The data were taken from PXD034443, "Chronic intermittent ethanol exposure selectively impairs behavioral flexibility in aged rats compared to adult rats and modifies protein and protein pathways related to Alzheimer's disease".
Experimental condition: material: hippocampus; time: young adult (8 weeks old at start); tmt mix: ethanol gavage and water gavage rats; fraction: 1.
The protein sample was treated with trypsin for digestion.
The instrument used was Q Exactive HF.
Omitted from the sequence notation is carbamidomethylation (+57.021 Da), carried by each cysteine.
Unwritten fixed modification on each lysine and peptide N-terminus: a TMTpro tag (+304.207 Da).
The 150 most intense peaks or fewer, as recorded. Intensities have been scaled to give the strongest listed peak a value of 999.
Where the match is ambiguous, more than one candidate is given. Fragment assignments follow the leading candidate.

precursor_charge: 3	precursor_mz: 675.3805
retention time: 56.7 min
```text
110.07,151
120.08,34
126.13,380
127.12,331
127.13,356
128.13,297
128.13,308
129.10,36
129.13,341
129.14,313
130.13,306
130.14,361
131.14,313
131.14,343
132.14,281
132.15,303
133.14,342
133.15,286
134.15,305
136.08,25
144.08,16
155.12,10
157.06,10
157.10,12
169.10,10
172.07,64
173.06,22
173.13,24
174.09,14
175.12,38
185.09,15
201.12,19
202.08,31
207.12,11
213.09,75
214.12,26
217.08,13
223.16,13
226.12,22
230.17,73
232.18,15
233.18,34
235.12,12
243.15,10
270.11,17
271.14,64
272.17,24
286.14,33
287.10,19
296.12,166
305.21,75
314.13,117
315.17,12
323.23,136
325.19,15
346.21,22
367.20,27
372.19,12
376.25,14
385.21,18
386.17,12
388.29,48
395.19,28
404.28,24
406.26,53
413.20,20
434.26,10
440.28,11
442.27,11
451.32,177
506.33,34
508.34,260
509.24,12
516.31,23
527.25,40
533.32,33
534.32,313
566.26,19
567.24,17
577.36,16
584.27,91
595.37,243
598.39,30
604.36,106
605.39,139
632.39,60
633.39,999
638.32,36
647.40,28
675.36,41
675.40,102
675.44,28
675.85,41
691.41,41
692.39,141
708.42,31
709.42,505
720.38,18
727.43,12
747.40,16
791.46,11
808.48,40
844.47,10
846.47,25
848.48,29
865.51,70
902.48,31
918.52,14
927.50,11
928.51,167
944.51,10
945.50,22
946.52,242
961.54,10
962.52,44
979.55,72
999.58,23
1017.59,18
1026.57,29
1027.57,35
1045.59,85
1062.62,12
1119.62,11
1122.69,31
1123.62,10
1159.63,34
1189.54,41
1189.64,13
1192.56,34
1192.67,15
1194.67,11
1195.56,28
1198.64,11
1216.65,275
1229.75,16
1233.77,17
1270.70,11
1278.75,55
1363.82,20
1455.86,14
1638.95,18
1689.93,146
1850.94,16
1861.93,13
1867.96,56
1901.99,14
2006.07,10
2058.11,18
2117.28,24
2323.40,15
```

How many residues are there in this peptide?
Number of residues: 14.

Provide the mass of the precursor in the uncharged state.
Subtract 1.00728 from the m/z and multiply the result by 3: 2023.120 Da.

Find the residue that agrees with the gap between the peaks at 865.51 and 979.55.
Observed 114.04, residue mass 114.04, matched to asparagine (N).

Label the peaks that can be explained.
[(633.39, "b3"), (709.42, "y4"), (126.13, "reporter"), (130.14, "reporter"), (127.13, "reporter"), (131.14, "reporter"), (133.14, "reporter"), (129.13, "reporter"), (127.12, "reporter"), (131.14, "reporter"), (129.14, "reporter"), (534.32, "b2"), (128.13, "reporter"), (130.13, "reporter"), (134.15, "reporter"), (132.15, "reporter"), (128.13, "reporter"), (133.15, "reporter"), (132.14, "reporter"), (1216.65, "b9"), (508.34, "y2"), (595.37, "y3"), (946.52, "b6"), (451.32, "y1"), (928.51, "b6-H2O"), (296.12, "internal-PDT-H2O"), (692.39, "y4-NH3"), (605.39, "a3"), (314.13, "internal-PDT"), (584.27, "internal-PDTVNG"), (1045.59, "b7"), (305.21, "whole tag"), (213.09, "internal-PD"), (979.55, "y7"), (865.51, "y6"), (172.07, "internal-NG"), (271.14, "internal-VNG"), (406.26, "b1"), (962.52, "y7-NH3"), (691.41, "y4-H2O"), (808.48, "y5"), (527.25, "internal-PDTVN"), (129.10, "internal-GV-CO"), (1027.57, "b7-H2O"), (1159.63, "b8"), (506.33, "a2"), (202.08, "internal-NS"), (848.48, "y6-NH3"), (214.12, "internal-VN"), (173.13, "internal-TV-CO"), (516.31, "b2-H2O"), (346.21, "y4-H2O(2+)"), (413.20, "internal-VPDT"), (201.12, "internal-TV"), (1017.59, "a7"), (577.36, "y3-H2O"), (144.08, "internal-NG-CO"), (325.19, "internal-QVP"), (185.09, "internal-PD-CO"), (174.09, "internal-NS-CO"), (918.52, "a6"), (217.08, "internal-DT"), (157.10, "internal-GV"), (372.19, "internal-TVNG"), (1198.64, "b9-H2O"), (791.46, "y5-NH3"), (961.54, "y7-H2O")]

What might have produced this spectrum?
- TQVPDTVNGVNSGK	high, 99%

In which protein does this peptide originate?
Ras-related protein Rab-27B (Rab27b, Q99P74), residues 192 to 205.